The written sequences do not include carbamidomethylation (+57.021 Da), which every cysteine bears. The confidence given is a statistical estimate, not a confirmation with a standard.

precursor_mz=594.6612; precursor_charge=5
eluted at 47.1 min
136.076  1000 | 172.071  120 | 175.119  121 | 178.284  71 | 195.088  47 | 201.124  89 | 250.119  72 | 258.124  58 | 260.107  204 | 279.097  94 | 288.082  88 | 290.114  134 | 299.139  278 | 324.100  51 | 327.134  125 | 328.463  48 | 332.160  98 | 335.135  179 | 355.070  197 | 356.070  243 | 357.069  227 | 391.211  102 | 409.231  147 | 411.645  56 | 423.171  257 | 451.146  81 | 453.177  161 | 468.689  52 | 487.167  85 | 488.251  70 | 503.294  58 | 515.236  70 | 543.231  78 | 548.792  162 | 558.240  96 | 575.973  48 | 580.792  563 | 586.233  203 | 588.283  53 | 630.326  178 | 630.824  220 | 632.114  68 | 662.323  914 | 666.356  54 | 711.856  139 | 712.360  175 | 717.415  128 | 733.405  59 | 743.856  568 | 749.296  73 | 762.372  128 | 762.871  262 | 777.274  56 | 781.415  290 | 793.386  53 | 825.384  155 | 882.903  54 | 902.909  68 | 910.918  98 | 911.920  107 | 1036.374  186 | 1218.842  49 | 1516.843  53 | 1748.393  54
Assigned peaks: Imm-Y 136.08; internal-GN 172.07; y1+ 175.12; internal-GH 195.09; b2+ 260.11; internal-YD 279.10; internal-DGD 288.08; internal-YY-CO 299.14; internal-CY 324.10; internal-YY 327.13; internal-GNY 335.14; y6++ 391.21; y3+ 409.23; b3+ 423.17; internal-YDGD 451.15; internal-CYY 487.17; y8++ 488.25; y10-CH4SO++ 548.79; a4+ 558.24; y10++ 580.79; b4+ 586.23; y11-CH4SO++ 630.33; y11-CH4SO++ 13C 630.82; y11++ 662.32; y12-CH4SO++ 711.86; y12-CH4SO++ 13C 712.36; y6-CH4SO+ 717.42; y12++ 743.86; b5+ 749.30; y6+ 781.42; y13-CH4SO++ 793.39; y13++ 825.38; y15++ 910.92; b8+ 1036.37
Top candidate: VCYYYDGDIGNYYYGQGHPM[+15.9949]KPHR
Reliability: very strong, 99%
Formula: C134H181N35O39S2
Calculated mass: 2968.2697 Da
Precursor mass error: -0.0 ppm
Bonds covered: 14 of 23
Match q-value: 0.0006
Protein: Histone deacetylase 2 (HDAC2, Q92769)
Location: 12-35
Precursor neutral mass: 2968.270 Da
Order taken from the database: V1-C2, D6-D8, G10-N11, G15-Q16, G17-H18, P19-K21, P22-H23

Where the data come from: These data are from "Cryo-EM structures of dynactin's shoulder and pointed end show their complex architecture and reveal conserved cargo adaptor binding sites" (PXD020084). organism=Homo sapiens. The sample: run type: fraction series; material: purified dynactin complex from brain; treatment: BS3 crosslinking; dose: 1.5 mM BS3; time: 2 hours crosslinking at 4 °C; extract: strong cation exchange crosslink enrichment; fraction: SCX fractions 22-23. The digestion used trypsin. The instrument in this experiment was Orbitrap Fusion Lumos.